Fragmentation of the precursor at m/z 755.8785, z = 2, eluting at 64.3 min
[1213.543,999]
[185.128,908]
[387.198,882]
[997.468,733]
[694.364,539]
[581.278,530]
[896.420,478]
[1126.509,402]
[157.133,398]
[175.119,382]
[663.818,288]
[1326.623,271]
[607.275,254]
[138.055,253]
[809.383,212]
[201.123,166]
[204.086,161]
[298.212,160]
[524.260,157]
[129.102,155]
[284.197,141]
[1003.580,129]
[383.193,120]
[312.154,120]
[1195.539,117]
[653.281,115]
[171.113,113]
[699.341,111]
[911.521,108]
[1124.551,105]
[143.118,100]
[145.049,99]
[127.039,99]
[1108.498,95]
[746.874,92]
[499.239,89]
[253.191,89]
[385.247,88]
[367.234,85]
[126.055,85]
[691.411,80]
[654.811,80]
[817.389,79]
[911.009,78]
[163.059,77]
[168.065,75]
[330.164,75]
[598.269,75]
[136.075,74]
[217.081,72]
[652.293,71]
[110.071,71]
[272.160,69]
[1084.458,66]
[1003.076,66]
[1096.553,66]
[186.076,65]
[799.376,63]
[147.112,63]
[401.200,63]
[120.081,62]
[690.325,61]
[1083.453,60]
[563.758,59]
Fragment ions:
  175.119 y1
  387.198 y3
  524.260 y4
  581.278 y5
  694.364 y6
  809.383 y7
  896.420 y8
  997.468 y9
  499.239 y9(2+)
  1126.509 y10
  563.758 y10(2+)
  1213.543 y11
  607.275 y11(2+)
  1326.623 y12
  663.818 y12(2+)
  699.341 y13(2+)
  185.128 b2
  298.212 b3
  385.247 b4
  817.389 b8
  1124.551 b11
  1108.498 y10-H2O
  1195.539 y11-H2O
  598.269 y11-H2O(2+)
  654.811 y12-H2O(2+)
  690.325 y13-H2O(2+)
  367.234 b4-H2O
  799.376 b8-H2O
  157.133 a2
  746.874 precursor-H2O(2+)
  143.118 int(IG-CO)
  171.113 int(IG)
  201.123 int(LS)
  217.081 int(SE)
  272.160 int(ALS)
  312.154 int(LSE-H2O)
  330.164 int(LSE)
  401.200 int(ALSE)
  110.071 imm. H
Top candidate: LALSETSDIGHPDR - almost certain
Mods: none | Molecular formula: C63H103N19O24 | Error: +0.1 ppm | Explained intensity: 80% | Bonds covered: 12 of 13 | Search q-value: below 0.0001 | Source protein: Transmembrane protein 41A (Tmem41a, Q9D8U2) | Residues: 247-260 | Order not shown by the fragments: P12-D13

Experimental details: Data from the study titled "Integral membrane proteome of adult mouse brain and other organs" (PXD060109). The specimen is from Mus musculus. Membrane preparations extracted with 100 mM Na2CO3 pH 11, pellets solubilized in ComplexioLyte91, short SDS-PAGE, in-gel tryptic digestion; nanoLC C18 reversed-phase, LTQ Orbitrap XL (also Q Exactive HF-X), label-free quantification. Recorded for this sample: genotype: wild type; material: intestine; extract: integral membrane fraction (carbonate-extracted); time: adult. The sample was digested using trypsin.